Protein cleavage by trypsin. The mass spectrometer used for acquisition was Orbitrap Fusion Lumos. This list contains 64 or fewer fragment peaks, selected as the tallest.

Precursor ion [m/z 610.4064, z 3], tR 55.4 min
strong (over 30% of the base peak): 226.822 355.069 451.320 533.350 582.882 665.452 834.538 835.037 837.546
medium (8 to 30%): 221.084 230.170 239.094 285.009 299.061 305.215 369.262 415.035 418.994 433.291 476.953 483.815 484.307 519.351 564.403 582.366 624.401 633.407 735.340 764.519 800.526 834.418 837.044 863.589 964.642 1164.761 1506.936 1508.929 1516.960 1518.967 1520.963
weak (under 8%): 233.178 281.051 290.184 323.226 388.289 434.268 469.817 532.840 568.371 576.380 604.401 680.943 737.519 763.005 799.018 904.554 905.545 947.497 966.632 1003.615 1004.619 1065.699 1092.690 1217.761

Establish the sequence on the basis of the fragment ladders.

The neutral mass is 1828.197 Da for the 3+ precursor at m/z 610.4064.

y series, read from the C-terminus, beginning at water plus a proton (19.018):
y1 451.320: +432.302 = K(+304.21)
y2 564.403: +113.083 = L/I
y3 665.452: +101.049 = T
y4 764.519: +99.067 = V
y5 863.589: +99.070 = V
y6 964.642: +101.053 = T
y7 1092.690: +128.048 = Q
Last y ion to MH+: 736.51 = K(+304.21) with the terminal +304.21

b ladder as read from the N-terminus, with a proton (1.007) as the base:
b1 737.519: +736.512 = K(+304.21) with the terminal +304.21
b3 966.632: +229.113 = a gap that may be Q + T (this step gives no order)
b4 1065.699: +99.067 = V
b5 1164.761: +99.062 = V
MH+ - H2O - last b ion: 646.43 = residues left unassigned

So the match is [TMTpro]-K[TMTpro]QTVVTIK[TMTpro], and its mass works out to 1828.197 Da. Telling L from I takes more than these masses.

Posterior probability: 99%
Identified fragments: y1 451.320 | b4 2+ 533.350 | b5 2+ 582.882 | y3 665.452 | b3 2+ 483.815 | b6 2+ 633.407 | y4 764.519 | y2 564.403 | b2 2+ 433.291 | b6-H2O 2+ 624.401 | b1 2+ 369.262 | b5 1164.761 | y6 964.642 | y5 863.589 | tag ion 305.215 | y7 1092.690 | b7-H2O 2+ 680.943 | parent-H2O 3+ 604.401 | b4 1065.699 | b1 737.519 | b3 966.632